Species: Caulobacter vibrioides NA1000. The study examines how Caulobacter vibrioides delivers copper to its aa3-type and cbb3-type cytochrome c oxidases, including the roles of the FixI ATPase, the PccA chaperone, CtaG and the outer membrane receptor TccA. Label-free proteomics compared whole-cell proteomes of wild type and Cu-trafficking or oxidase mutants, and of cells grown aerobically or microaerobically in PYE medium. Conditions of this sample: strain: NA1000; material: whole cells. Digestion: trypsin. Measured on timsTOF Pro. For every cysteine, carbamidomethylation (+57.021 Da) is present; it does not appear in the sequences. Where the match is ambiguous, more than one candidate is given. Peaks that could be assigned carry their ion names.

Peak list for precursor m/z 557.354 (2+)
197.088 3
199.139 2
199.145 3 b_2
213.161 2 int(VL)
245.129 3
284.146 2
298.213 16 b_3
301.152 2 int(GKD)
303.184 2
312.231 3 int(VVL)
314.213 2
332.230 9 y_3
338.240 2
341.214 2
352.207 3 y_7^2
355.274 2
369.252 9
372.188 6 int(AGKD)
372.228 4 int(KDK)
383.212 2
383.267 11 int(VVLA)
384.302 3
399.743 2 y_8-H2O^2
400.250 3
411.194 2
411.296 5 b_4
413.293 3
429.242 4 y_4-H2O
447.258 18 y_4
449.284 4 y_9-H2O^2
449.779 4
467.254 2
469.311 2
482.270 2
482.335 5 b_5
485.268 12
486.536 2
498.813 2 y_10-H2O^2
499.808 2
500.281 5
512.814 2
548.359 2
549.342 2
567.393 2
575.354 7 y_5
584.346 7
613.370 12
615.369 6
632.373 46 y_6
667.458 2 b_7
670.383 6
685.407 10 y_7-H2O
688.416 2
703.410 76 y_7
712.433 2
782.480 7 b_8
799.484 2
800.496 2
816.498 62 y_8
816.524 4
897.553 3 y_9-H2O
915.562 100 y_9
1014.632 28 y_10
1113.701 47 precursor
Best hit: VVVLAGKDKGK (prob. 0.99)
Elemental formula: C50H92N14O14
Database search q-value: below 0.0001
Order not fixed by the main ion series: K9-K11